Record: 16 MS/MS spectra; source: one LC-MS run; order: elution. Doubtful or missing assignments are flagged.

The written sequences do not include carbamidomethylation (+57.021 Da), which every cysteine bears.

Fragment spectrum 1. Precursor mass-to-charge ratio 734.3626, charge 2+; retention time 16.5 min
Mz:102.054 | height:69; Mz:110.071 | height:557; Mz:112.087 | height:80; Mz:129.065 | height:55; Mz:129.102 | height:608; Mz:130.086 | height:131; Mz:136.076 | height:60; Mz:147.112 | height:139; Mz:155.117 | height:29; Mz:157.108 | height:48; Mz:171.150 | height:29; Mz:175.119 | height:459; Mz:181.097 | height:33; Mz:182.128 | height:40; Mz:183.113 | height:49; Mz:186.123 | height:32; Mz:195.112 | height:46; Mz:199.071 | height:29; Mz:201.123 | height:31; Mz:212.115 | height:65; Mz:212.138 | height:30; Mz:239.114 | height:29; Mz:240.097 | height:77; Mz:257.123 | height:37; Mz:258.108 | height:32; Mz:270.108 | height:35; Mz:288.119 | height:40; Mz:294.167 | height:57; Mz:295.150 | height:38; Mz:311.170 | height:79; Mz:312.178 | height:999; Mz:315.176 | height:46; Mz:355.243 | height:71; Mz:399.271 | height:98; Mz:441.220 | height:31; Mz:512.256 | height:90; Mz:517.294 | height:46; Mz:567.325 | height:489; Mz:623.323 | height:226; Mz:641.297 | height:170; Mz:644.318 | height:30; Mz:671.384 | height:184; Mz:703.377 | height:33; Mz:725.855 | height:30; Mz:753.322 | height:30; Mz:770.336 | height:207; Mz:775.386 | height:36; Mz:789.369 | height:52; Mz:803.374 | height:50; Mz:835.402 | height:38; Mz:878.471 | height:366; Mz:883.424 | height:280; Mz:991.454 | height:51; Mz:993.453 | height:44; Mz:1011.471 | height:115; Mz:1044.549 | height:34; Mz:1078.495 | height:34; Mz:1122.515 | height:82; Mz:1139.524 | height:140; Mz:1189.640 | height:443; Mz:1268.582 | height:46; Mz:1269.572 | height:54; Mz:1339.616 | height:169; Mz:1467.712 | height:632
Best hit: no confident match

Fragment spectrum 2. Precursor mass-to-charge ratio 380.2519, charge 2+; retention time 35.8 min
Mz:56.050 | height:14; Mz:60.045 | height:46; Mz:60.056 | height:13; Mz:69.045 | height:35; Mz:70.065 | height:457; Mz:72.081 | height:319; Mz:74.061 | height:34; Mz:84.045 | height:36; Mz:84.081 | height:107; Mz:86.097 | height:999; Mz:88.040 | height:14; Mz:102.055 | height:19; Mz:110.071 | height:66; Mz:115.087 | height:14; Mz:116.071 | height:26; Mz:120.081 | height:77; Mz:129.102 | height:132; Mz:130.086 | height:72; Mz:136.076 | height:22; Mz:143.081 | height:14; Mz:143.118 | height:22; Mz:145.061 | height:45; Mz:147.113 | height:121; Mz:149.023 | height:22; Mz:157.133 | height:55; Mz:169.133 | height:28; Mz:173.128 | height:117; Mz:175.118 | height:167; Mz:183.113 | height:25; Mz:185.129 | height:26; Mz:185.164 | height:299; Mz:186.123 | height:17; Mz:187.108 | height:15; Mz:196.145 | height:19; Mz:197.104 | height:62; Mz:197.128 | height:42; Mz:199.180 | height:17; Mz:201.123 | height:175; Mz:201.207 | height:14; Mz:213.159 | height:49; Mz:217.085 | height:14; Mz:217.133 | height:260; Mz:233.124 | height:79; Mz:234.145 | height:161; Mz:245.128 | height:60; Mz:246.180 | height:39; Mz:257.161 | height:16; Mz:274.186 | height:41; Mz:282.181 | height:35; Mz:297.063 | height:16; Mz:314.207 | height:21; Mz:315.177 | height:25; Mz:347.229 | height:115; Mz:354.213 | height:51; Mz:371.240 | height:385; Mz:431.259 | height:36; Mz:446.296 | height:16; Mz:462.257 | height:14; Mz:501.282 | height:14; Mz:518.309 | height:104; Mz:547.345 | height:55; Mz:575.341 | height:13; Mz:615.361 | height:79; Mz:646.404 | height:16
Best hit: LVTVLSK (0.90)
Mods: none
Chemical formula: C35H66N8O10
Mass error: -1.2 ppm
Residues whose order the peaks leave open: L1-V2
Ion assignments: {"147.113": "y1", "234.145": "y2", "347.229": "y3", "446.296": "y4", "547.345": "y5", "213.159": "b2", "314.207": "b3", "129.102": "y1-18", "130.086": "y1-17", "185.164": "a2", "173.128": "int VT-28", "183.113": "int VT-18", "201.123": "int VT", "60.045": "imm(S)", "72.081": "imm(V)", "74.061": "imm(T)", "84.081": "imm(K-17)", "86.097": "imm(L/I)"}

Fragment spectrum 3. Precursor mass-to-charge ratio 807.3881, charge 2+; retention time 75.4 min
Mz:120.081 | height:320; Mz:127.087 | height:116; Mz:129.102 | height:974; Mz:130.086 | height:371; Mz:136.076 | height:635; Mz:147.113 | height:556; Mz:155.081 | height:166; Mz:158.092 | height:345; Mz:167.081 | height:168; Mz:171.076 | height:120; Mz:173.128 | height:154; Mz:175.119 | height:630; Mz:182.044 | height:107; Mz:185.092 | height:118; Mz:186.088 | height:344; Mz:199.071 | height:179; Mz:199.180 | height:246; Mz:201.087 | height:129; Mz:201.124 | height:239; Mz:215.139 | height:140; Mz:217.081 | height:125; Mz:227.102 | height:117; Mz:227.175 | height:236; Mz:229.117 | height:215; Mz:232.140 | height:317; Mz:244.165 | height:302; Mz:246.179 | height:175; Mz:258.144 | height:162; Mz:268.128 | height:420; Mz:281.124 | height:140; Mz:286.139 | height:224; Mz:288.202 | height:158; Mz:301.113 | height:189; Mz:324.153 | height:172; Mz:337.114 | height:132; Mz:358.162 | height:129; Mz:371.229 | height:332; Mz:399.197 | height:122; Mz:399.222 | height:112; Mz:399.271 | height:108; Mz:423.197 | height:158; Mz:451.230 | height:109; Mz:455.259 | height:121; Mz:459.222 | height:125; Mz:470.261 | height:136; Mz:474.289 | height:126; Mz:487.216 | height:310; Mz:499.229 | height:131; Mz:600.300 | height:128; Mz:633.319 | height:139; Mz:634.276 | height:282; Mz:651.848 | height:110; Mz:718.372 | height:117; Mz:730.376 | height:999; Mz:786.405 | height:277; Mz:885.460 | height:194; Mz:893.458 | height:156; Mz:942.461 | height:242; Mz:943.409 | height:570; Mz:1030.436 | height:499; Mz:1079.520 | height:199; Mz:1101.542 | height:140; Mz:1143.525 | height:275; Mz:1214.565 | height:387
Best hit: no reliable match

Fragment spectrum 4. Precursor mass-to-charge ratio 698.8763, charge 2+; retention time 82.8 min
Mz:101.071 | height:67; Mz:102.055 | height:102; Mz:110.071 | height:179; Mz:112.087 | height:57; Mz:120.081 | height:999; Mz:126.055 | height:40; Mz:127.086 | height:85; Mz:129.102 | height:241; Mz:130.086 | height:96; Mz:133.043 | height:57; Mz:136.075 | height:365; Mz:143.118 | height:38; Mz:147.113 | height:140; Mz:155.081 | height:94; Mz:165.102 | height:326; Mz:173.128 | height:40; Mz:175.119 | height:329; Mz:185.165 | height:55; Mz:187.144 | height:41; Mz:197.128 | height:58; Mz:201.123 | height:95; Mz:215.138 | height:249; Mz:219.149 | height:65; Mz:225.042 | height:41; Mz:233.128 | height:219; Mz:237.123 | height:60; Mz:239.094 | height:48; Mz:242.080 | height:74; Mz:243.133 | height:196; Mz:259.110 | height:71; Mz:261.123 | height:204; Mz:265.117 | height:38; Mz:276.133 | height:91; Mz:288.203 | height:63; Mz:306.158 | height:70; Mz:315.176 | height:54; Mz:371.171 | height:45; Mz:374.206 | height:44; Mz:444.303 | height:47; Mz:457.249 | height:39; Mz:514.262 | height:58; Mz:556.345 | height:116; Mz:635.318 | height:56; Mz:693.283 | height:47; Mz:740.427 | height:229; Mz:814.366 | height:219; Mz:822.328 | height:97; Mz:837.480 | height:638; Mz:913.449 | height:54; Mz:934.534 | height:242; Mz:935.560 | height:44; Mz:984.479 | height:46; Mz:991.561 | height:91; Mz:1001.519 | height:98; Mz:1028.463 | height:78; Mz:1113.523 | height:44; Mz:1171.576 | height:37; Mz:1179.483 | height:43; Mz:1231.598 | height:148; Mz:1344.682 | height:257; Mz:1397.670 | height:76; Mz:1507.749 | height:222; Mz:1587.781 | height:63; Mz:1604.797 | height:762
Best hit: not identified
Seems to contain ions of: REVEANDVDEIEEEEMR, charge 3, m/z 697.97; its peaks: y1 175.119, y2 306.158, b4 514.262, y5 693.283, b7 814.366, y6 822.328, b9 1028.463, y9 1179.483

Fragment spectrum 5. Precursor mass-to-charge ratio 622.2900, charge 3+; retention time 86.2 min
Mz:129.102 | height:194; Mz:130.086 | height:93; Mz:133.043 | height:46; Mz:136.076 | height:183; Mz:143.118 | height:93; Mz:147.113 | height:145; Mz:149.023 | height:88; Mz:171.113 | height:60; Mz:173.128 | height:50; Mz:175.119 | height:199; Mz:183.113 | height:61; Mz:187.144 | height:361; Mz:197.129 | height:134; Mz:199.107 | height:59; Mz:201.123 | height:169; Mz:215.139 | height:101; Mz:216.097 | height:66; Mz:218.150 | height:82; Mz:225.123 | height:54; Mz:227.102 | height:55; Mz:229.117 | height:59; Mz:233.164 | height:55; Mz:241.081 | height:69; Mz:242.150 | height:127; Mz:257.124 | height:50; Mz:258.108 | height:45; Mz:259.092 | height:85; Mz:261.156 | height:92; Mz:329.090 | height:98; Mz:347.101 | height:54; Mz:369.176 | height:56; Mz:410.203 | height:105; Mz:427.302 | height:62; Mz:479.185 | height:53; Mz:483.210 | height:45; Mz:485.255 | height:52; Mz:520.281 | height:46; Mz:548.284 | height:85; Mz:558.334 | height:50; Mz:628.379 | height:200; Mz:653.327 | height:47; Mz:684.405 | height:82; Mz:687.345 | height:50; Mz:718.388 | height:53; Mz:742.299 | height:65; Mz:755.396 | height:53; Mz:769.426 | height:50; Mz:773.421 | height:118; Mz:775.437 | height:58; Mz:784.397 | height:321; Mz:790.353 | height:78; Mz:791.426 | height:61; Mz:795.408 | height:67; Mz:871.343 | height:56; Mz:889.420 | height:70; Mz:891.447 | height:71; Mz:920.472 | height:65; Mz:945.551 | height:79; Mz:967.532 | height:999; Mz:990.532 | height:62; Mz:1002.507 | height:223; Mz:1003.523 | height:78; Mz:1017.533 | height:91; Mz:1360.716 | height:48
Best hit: no confident match

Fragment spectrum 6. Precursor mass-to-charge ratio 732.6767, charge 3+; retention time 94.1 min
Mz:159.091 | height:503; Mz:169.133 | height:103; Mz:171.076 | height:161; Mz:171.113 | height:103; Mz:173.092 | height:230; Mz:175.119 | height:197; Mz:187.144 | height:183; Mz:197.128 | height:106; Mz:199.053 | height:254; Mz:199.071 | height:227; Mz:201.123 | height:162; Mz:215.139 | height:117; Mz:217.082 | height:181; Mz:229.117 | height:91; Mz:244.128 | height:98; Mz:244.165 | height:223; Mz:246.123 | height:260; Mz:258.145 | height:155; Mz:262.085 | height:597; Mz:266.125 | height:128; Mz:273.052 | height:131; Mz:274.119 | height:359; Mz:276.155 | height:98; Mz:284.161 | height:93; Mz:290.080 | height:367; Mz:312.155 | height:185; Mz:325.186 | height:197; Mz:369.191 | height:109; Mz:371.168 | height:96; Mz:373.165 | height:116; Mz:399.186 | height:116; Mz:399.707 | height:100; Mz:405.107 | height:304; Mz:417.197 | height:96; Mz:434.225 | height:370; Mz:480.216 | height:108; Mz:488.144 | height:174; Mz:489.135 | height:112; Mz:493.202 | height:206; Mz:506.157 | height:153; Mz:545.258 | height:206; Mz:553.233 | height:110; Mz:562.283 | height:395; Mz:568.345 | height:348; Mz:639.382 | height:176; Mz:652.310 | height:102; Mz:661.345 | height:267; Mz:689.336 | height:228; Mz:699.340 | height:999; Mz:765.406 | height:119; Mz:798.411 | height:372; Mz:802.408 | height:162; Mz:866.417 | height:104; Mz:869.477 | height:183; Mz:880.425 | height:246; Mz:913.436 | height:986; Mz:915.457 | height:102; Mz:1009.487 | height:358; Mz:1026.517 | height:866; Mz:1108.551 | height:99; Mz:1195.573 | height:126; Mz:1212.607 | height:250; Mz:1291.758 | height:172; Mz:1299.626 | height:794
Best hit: DTIGSSDRYASSYIKDDFR (0.35)
Ion assignments: {"175.119": "y1", "217.082": "b2", "880.425": "b16^2", "199.071": "b2-18", "312.155": "b3-18"}

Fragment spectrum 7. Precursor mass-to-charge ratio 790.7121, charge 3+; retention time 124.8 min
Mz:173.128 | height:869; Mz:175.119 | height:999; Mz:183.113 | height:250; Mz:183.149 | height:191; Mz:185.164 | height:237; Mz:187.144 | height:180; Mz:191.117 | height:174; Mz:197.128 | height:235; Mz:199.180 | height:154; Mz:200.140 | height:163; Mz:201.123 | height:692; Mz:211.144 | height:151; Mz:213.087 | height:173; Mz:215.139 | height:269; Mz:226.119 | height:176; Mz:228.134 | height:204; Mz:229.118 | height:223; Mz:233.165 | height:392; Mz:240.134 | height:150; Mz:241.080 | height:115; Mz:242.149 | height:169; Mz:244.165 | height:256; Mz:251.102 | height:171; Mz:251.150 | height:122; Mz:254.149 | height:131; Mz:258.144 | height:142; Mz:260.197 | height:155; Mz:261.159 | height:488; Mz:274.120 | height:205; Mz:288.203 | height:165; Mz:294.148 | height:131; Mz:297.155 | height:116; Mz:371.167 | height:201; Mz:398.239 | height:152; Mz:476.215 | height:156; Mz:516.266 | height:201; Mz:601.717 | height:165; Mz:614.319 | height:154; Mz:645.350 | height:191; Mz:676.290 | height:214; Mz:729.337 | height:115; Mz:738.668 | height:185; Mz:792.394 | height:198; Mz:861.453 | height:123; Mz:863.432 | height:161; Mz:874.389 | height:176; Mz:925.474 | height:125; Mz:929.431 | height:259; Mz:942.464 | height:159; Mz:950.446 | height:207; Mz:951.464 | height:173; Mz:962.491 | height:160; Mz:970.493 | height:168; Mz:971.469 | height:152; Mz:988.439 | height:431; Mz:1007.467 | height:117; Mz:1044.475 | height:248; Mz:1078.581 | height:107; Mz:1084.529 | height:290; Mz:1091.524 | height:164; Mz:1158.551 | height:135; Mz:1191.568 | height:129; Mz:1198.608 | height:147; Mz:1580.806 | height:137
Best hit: no confident match

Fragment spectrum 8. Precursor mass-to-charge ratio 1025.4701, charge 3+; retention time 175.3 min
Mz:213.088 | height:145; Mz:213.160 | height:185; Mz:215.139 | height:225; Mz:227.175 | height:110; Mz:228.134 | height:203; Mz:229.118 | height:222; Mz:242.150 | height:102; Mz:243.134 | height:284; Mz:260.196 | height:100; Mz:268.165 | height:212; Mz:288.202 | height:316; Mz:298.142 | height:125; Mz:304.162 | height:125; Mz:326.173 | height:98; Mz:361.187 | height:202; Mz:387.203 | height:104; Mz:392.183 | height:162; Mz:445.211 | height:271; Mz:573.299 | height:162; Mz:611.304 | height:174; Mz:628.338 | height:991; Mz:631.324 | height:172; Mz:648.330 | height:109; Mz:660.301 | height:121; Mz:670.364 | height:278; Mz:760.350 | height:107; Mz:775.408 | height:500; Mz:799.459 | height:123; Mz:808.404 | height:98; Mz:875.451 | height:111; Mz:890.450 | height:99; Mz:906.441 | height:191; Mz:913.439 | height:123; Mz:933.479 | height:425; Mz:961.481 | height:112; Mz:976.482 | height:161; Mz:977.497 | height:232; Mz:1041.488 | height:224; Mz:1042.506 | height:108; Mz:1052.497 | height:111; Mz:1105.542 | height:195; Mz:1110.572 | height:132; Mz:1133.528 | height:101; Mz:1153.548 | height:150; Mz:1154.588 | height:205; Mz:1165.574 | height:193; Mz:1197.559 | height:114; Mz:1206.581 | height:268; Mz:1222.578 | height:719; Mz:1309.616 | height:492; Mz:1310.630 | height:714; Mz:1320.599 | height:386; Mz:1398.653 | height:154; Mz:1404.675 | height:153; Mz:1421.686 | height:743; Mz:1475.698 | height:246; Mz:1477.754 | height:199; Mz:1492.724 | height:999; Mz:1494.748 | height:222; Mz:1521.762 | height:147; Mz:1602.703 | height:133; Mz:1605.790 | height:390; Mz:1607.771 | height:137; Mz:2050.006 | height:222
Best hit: unidentified

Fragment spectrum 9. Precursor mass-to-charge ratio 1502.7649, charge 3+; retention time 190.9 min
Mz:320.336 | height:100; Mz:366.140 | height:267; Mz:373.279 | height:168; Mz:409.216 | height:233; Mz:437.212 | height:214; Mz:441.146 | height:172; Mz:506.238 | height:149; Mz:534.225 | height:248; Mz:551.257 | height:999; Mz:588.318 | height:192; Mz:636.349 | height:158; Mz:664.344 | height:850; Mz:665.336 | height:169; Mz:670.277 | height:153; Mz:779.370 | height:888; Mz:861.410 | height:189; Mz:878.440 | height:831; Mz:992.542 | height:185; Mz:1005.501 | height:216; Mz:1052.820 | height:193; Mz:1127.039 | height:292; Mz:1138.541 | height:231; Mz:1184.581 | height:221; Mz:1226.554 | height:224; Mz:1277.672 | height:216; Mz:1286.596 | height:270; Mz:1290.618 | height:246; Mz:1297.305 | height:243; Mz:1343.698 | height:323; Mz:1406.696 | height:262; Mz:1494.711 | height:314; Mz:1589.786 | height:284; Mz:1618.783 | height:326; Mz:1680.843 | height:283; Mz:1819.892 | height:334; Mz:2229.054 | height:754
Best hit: no peptide assigned

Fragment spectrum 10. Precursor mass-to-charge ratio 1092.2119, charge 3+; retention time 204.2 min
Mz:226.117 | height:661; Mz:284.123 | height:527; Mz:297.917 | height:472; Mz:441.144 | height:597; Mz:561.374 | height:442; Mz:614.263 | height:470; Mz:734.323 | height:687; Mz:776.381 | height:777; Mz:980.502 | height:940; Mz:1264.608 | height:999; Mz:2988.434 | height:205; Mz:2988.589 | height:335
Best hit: not identified

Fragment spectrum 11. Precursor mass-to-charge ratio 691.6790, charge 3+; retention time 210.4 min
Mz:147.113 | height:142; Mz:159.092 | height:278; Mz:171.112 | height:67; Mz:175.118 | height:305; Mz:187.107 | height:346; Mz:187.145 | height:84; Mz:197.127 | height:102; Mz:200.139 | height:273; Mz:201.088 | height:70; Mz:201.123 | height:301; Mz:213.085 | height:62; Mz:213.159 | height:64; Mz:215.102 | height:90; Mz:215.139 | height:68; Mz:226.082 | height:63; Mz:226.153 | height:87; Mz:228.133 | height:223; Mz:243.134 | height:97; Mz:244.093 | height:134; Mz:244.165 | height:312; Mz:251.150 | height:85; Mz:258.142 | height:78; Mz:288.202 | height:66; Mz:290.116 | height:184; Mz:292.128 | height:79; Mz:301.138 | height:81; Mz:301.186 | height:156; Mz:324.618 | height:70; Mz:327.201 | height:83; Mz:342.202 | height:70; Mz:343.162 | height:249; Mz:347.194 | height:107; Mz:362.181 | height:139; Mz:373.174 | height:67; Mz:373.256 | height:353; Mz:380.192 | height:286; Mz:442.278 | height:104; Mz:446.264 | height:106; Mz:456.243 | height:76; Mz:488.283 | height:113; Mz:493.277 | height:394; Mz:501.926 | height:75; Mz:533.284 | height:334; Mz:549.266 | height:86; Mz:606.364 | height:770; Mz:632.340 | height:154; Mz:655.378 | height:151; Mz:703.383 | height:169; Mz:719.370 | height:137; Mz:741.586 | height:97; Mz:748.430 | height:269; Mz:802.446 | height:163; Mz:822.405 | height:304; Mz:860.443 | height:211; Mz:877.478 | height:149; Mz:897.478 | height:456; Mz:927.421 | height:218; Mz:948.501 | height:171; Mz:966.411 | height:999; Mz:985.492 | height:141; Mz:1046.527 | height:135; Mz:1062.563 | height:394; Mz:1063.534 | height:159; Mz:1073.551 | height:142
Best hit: NLVDQLYELYSAMSVAEK (0.85)
Mods: none
Chemical formula: C92H145N21O31S
Mass error: +0.8 ppm
Residues whose order the peaks leave open: N1-L2, D4-Y10, S11-M13, A16-E17
Ion assignments: {"147.113": "y1", "347.194": "y3", "446.264": "y4", "533.284": "y5", "822.405": "y8", "228.133": "b2", "327.201": "b3", "258.142": "y2-18", "200.139": "a2"}
Likely interfering peptide: HLEIIYQINAEFLDVVR, charge 3, m/z 691.38; its peaks: y1 175.118, b2 251.150, y3 373.256, b3 380.192, y4 488.283, b4 493.277, b5 606.364, y6 748.430, y7 877.478, b7 897.478, y9 1062.563

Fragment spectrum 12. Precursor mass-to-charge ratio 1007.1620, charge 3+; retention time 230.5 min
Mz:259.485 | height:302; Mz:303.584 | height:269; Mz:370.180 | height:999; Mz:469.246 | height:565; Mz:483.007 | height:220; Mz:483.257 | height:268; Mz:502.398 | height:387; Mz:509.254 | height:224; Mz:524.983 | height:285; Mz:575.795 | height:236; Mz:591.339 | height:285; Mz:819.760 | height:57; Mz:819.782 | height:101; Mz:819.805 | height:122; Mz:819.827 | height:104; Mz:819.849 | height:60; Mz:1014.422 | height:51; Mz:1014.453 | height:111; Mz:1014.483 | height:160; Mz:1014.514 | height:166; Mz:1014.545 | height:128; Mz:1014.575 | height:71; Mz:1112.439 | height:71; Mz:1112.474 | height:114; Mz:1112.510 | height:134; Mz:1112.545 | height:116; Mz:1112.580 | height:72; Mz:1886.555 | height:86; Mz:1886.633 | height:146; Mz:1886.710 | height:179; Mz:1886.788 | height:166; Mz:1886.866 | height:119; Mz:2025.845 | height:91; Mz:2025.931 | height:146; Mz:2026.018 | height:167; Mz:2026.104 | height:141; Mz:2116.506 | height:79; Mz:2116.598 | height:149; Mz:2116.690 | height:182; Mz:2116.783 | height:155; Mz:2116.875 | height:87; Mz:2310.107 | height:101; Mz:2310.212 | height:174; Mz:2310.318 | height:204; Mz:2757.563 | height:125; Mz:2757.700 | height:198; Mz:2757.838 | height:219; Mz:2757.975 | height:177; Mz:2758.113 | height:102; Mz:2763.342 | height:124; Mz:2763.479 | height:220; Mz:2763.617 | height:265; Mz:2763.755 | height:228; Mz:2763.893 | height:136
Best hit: not identified

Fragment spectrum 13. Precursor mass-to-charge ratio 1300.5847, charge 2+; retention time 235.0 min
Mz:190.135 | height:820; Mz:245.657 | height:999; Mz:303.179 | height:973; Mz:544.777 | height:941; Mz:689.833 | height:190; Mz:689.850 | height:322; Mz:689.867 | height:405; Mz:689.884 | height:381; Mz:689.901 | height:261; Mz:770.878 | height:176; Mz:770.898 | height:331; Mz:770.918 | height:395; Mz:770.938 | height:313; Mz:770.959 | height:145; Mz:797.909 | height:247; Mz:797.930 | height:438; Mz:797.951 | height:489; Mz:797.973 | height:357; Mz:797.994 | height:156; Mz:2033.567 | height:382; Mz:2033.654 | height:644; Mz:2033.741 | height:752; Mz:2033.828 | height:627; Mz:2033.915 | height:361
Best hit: VELCKFTIYRYQCCESCQR (0.60)
Ion assignments: {"303.179": "y2", "2033.915": "b15-17"}

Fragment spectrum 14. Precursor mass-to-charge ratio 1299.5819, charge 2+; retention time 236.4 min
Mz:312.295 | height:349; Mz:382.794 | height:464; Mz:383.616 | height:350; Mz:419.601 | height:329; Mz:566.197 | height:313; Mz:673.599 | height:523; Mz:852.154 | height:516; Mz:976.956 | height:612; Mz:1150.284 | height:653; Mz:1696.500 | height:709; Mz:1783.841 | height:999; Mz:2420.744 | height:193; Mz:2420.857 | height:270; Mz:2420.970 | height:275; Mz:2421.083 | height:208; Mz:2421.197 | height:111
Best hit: unidentified

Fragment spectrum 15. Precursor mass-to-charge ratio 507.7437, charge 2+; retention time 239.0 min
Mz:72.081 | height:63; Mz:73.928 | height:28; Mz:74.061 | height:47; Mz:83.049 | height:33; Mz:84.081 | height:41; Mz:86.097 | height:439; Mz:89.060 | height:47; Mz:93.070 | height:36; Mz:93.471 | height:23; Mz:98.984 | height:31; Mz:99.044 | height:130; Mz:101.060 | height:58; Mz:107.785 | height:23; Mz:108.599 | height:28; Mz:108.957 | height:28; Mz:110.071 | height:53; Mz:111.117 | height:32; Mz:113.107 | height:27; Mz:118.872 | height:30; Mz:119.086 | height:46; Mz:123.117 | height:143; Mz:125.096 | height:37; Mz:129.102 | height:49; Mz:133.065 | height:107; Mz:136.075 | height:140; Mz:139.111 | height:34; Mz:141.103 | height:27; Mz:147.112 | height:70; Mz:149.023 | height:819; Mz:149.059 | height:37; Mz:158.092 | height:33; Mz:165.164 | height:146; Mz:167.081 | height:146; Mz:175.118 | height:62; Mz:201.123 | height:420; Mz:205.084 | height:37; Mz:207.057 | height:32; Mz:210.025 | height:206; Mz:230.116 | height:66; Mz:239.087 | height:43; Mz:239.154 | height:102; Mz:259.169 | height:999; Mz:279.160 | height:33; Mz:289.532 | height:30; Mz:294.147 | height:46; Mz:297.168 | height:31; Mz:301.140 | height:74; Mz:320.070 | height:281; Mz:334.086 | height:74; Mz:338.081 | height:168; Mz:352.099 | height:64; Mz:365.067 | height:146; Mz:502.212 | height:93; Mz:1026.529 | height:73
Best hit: no peptide assigned

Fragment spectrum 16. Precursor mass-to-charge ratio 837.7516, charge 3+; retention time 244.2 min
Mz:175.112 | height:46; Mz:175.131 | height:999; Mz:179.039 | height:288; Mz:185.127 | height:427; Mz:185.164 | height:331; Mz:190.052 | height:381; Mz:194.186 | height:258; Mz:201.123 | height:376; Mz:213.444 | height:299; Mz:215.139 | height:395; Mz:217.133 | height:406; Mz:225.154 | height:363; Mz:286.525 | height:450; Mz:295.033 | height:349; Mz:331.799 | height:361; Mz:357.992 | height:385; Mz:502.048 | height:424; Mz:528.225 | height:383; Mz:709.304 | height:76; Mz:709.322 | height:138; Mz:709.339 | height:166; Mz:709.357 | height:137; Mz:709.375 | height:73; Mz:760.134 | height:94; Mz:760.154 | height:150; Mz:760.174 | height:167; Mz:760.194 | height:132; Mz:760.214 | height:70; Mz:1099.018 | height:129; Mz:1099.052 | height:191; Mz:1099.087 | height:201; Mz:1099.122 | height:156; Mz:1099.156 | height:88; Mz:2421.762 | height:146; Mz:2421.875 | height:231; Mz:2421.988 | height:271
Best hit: unknown

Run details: The sample is from Schistosoma mansoni. The sample: material: male posterior third (back end); time: adult, 45 days after mouse infection; sex: male. The peptides come from proteins digested with trypsin.